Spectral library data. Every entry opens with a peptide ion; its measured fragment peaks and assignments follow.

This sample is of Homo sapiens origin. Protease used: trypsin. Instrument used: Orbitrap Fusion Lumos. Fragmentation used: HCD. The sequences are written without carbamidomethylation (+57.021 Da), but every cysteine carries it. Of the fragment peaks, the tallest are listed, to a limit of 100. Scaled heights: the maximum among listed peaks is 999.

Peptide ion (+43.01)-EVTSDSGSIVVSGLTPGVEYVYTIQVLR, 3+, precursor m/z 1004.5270
#1 120.081(92)
#2 129.103(53)
#3 136.076(100) imm(Y)
#4 138.055(80)
#5 145.061(133) a1
#6 155.082(161) PG internal
#7 159.092(42)
#8 168.066(42)
#9 170.759(35)
#10 171.077(60)
#11 173.056(559) b1
#12 173.129(48) VT-CO internal
#13 175.119(234) y1
#14 178.237(67)
#15 183.113(43) VT-H2O internal
#16 195.113(39)
#17 201.124(127) VT internal
#18 204.088(54)
#19 215.139(46) LT internal
#20 223.108(44)
#21 226.119(65)
#22 226.156(72)
#23 229.119(72) VE internal
#24 240.135(133) GSI-H2O internal
#25 244.130(83) a2
#26 254.150(149) PGV internal
#27 258.146(81) GSI internal
#28 268.130(74)
#29 270.146(47)
#30 272.125(370) b2
#31 288.203(79) y2
#32 312.155(45)
#33 325.187(42)
#34 327.167(64)
#35 329.110(41)
#36 329.219(36)
#37 337.188(49)
#38 341.183(57)
#39 345.178(40) a3
#40 347.120(36) SDSG internal
#41 355.161(198) b3-H2O
#42 355.198(58) TPGV internal
#43 357.214(73) GSIV internal
#44 359.193(52) SGLT internal
#45 369.177(67)
#46 373.172(143) b3
#47 383.193(228) PGVE internal
#48 387.272(74) y3
#49 391.145(44) TSDS internal
#50 416.141(39)
#51 424.183(40)
#52 442.194(220) b4-H2O
#53 456.282(35)
#54 458.262(37)
#55 460.203(62) b4
#56 511.216(72)
#57 515.331(165) y4
#58 517.190(41)
#59 518.263(71)
#60 529.227(97)
#61 541.261(45)
#62 546.257(153) PGVEY internal
#63 559.275(57)
#64 612.262(45)
#65 616.257(42)
#66 617.330(43)
#67 628.294(81)
#68 628.415(124) y5
#69 630.268(46)
#70 634.268(37)
#71 645.325(84) PGVEYV internal
#72 646.302(68)
#73 658.344(46)
#74 711.333(65)
#75 727.366(38)
#76 729.345(77)
#77 729.463(243) y6
#78 745.376(47)
#79 747.350(81)
#80 768.925(105) y13²⁺
#81 808.395(34)
#82 828.413(57)
#83 846.422(74)
#84 891.427(35)
#85 892.527(584) y7
#86 901.395(49) b9-H2O
#87 945.484(37)
#88 982.523(93)
#89 991.596(320) y8
#90 995.506(79)
#91 1154.659(364) y9
#92 1283.701(379) y10
#93 1382.775(65) y11
#94 1439.792(154) y12
#95 1536.844(999) y13
#96 1593.860(39)
#97 1637.896(120) y14
#98 1808.002(52) y16
#99 1895.043(56) y17
#100 1896.040(81) y17 isotope
Chance of being right: 90%

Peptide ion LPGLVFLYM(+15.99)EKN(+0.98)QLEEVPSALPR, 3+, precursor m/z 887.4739
#1 110.071(25)
#2 120.081(85) imm(F)
#3 129.103(130)
#4 136.076(146) imm(Y)
#5 143.118(39)
#6 147.113(34)
#7 155.082(249) PG internal
#8 159.092(42)
#9 175.119(74) y1
#10 178.236(172)
#11 181.097(31)
#12 183.150(119) a2
#13 185.092(26) PS internal
#14 185.165(26) LV-CO internal
#15 201.124(31)
#16 211.145(81) b2
#17 213.160(30) LV internal
#18 215.139(28)
#19 216.098(27) N(+0.98)Q-CO internal
#20 230.081(43)
#21 233.165(32) FL-CO internal
#22 238.118(25) PSA-H2O internal
#23 240.135(66) EK-H2O internal
#24 240.171(112) a3
#25 244.093(47) N(+0.98)Q internal
#26 247.108(26)
#27 247.145(67) VF internal
#28 249.160(45) LY-CO internal
#29 254.150(25)
#30 255.146(92) y2-NH3
#31 256.129(55) PSA internal
#32 258.144(55) EK internal
#33 261.160(58) FL internal
#34 268.166(600) b3
#35 270.182(69) GLV internal
#36 272.172(141) y2
#37 277.086(38) M(+15.99)E internal
#38 277.155(66) LY internal
#39 290.082(31)
#40 311.107(57) YM(+15.99) internal
#41 320.693(51) y6²⁺
#42 339.240(191)
#43 341.219(35)
#44 353.255(205) a4
#45 360.229(72) LVF internal
#46 367.234(232) PGLV internal
#47 369.214(45) PSAL internal
#48 381.251(122) b4
#49 385.257(43) y3
#50 405.181(35) M(+15.99)EK internal
#51 415.234(32)
#52 422.241(48)
#53 424.223(47) FLY internal
#54 452.323(79) a5
#55 456.296(33) y4
#56 480.319(58) b5
#57 486.308(39)
#58 514.304(122) PGLVF internal
#59 529.243(27)
#60 543.324(75) y5
#61 599.394(51) a6
#62 622.363(51) y6-H2O
#63 623.353(85) y6-NH3
#64 627.388(87) b6
#65 640.379(999) y6
#66 683.269(30)
#67 700.305(36)
#68 739.448(233) y7
#69 741.404(37) y13²⁺
#70 790.451(27)
#71 847.944(34)
#72 850.483(28) y8-H2O
#73 868.491(265) y8
#74 879.432(57)
#75 879.944(26)
#76 928.978(34) y16-CH4SO²⁺
#77 929.478(63) y16-CH4SO²⁺ isotope
#78 960.973(47) y16²⁺
#79 979.514(47) y9-H2O
#80 985.519(32) y17-CH4SO²⁺
#81 997.532(322) y9
#82 1017.516(40) y17²⁺
#83 1050.561(33)
#84 1059.057(77) y18-CH4SO²⁺
#85 1091.045(42) y18²⁺
#86 1091.552(73) y18²⁺ isotope
#87 1108.585(53)
#88 1110.617(278) y10
#89 1132.603(132)
#90 1141.088(32)
#91 1220.666(60) y11-H2O
#92 1221.655(105) y11-NH3
#93 1238.677(175) y11
#94 1295.601(42)
#95 1336.676(40) y12-NH3
#96 1353.705(413) y12
#97 1481.794(72) y13
#98 1610.836(36) y14
#99 1693.881(30) y15-CH4SO
#100 1856.925(27)
Chance of being right: 98%